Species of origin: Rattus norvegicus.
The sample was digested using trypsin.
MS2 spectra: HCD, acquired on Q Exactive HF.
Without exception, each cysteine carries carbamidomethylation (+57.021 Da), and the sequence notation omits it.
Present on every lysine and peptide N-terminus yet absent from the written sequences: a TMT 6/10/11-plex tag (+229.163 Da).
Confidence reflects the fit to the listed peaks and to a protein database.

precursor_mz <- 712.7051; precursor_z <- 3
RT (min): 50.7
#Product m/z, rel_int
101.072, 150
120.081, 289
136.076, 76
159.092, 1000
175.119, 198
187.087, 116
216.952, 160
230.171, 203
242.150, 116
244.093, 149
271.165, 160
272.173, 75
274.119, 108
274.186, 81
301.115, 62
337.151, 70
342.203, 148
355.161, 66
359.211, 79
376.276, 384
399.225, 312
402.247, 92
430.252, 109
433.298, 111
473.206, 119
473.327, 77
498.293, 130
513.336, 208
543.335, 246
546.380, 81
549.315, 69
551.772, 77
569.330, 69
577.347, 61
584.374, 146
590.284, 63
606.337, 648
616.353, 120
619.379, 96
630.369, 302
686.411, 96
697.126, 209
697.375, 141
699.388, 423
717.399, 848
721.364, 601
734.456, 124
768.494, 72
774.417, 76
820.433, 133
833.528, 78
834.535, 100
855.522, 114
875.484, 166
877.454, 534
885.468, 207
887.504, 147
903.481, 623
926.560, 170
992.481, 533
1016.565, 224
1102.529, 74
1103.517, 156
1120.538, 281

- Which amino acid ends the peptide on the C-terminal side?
  Arginine [R].

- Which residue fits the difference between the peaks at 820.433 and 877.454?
  The difference is 57.021, which corresponds to glycine (G), residue mass 57.021.

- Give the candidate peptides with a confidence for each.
  EALSSWLQDGVDGFQVR (confidence 99%)

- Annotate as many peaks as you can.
  159.092  imm. W
717.399  b5
606.337  y5
903.481  b6
721.364  y6
877.454  y8
992.481  y9
699.388  b5-H2O
630.369  b4
120.081  imm. F
1120.538  y10
543.335  b3
1016.565  b7
885.468  b6-H2O
230.171  cleaved tag
175.119  y1
875.484  a6
1103.517  y10-NH3
101.072  imm. Q
244.093  internal QD
820.433  y7
242.150  internal LQ
430.252  b2
274.119  internal SW
402.247  y3
274.186  y2
359.211  b1
551.772  y10-H2O²⁺
1102.529  y10-H2O
549.315  y4
301.115  internal QDG

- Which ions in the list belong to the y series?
  y1, y2, y3, y4, y5, y6, y7, y8, y9 and y10.

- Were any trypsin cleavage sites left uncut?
  There are none.